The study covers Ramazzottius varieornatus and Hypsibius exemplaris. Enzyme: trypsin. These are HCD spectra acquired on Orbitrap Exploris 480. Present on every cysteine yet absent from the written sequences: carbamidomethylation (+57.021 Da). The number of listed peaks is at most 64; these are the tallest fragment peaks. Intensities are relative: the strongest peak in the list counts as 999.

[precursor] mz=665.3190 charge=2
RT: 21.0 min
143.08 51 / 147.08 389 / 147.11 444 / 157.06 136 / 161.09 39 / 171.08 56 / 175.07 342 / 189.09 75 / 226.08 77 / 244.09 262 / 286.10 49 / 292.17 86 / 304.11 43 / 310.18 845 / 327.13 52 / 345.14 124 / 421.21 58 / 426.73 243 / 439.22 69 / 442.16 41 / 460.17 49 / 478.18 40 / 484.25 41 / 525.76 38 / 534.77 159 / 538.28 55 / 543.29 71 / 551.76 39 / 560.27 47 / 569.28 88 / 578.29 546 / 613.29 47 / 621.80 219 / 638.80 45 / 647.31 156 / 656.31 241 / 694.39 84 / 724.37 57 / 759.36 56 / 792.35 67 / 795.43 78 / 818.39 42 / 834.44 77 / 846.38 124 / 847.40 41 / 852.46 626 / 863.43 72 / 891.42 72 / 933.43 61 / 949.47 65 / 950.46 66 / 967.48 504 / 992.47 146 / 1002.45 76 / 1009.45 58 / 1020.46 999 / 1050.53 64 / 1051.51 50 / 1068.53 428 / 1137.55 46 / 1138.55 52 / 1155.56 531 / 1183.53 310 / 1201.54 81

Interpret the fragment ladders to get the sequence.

The precursor at m/z 665.3190 with charge 2+ has a neutral mass of 1328.623 Da.

y fragments, read from the C-terminus, starting with one water and one proton (19.018):
y1 147.11: +128.09 = K
y2 310.18: +163.07 = Y
y3 439.22: +129.04 = E
y5 694.39: +255.17 = a gap that fits R + V (order open)
y6 795.43: +101.04 = T
y7 852.46: +57.03 = G
y8 967.48: +115.02 = D
y9 1068.53: +101.05 = T
y10 1155.56: +87.03 = S
Subtracting the last y ion from MH+: 174.07 = possibly S + S

Reading the b ions from the N-terminus, with a proton (1.007) as the start:
b2 175.07: +174.06 = possibly S + S
b(n) 478.18: +303.11 = a gap, not read here
b(n) 792.35: +314.17 = a gap that fits K + W (order open)
b(n) 891.42: +99.07 = V
b(n) 1020.46: +129.04 = E
b(n) 1183.53: +163.07 = Y
From the last b ion to the whole peptide (MH+, less water): 128.09 = K

Given the precursor mass, the b ion at 792.35 and the y ion at 694.39 break bonds that are 156.10 apart: R

Together the steps give (174.06 Da)STDGTRVEYK, with each open stretch written as its mass.

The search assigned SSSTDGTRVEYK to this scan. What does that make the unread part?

174.06: SS, 174.064 by calculation
The whole peptide comes to 1328.621 Da, against 1328.623 measured.

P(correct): 99%
Labelled peaks: 147.08 [a(2)]; 147.11 [y(1)]; 157.06 [b(2)-H2O]; 161.09 [int ST-CO]; 171.08 [int ST-H2O]; 175.07 [b(2)]; 189.09 [int ST]; 244.09 [b(3)-H2O]; 286.10 [int STD-H2O]; 292.17 [y(2)-H2O]; 304.11 [int STD]; 310.18 [y(2)]; 345.14 [b(4)-H2O]; 421.21 [y(3)-H2O]; 426.73 [y(7)^2]; 439.22 [y(3)]; 460.17 [b(5)-H2O]; 478.18 [b(5)]; 484.25 [y(8)^2]; 525.76 [y(9)-H2O^2]; 534.77 [y(9)^2]; 569.28 [y(10)-H2O^2]; 578.29 [y(10)^2]; 613.29 [y(11)-NH3^2]; 621.80 [y(11)^2]; 656.31 [precursor-H2O^2]; 694.39 [y(5)]; 792.35 [b(8)]; 795.43 [y(6)]; 834.44 [y(7)-H2O]; 852.46 [y(7)]; 863.43 [a(9)]; 891.42 [b(9)]; 949.47 [y(8)-H2O]; 950.46 [y(8)-NH3]; 967.48 [y(8)]; 992.47 [a(10)]; 1002.45 [b(10)-H2O]; 1020.46 [b(10)]; 1050.53 [y(9)-H2O]; 1051.51 [y(9)-NH3]; 1068.53 [y(9)]; 1137.55 [y(10)-H2O]; 1138.55 [y(10)-H2O iso1]; 1155.56 [y(10)]; 1183.53 [b(11)]